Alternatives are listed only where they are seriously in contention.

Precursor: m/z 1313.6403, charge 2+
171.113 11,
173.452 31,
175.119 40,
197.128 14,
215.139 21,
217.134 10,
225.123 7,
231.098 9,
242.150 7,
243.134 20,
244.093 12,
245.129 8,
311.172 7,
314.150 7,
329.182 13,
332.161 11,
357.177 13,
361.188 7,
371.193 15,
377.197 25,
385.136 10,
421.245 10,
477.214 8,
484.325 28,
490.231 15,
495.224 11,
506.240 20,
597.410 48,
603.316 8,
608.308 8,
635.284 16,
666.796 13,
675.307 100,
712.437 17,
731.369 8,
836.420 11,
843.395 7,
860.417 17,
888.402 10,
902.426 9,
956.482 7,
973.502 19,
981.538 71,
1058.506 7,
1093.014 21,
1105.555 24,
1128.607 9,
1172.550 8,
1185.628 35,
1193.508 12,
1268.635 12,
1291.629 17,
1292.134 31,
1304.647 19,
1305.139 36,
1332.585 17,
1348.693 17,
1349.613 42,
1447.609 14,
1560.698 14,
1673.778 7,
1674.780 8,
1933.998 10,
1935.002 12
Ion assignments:
mz,ion
175.119,y1+ +R
377.197,y3+ +MA
506.240,y4+ +E
635.284,y5+ +E
1349.613,y11+
675.307,y11++
1093.014,y18++
171.113,b2+ +VA
888.402,y7-NH3+
1058.506,y9-NH3+
1332.585,y11-NH3+
666.796,y11-NH3++
1447.609,y12-NH3+
1560.698,y13-NH3+
1673.778,y14-NH3+
1304.647,prec-H2O++
1305.139,prec-NH3++
242.150,int AIG
314.150,int PFS-H2O
332.161,int PFS
495.224,int PFSY
608.308,int PFSYI
1674.780,y14-NH3+ 13C
Best match: VAIGTPFSYILDNC[Carbamidomethyl]GINREEMAR 90%
PTMs: carbamidomethylation on C14
Chemical formula: C113H180N32O36S2
Monoisotopic mass: 2625.2679 Da
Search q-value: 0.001
From protein: Ion-translocating oxidoreductase complex subunit C (rnfC, D5RF80)
Protein's organism: Fusobacterium nucleatum
Neutral mass: 2625.266 Da
Residues whose order the peaks leave open: V1-A2, I3-T5, P6-D12, N13-R18, M21-A22

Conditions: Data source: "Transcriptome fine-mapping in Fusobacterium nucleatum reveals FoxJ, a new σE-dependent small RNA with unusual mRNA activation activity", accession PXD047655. Sample organism: Fusobacterium nucleatum subsp. nucleatum ATCC 23726. Conditions of this sample: strain: ATCC 23726; material: cells; genome: NZ_CP028109.1. Proteins were proteolysed with trypsin. MS instrument: Orbitrap Fusion | fragmentation: HCD.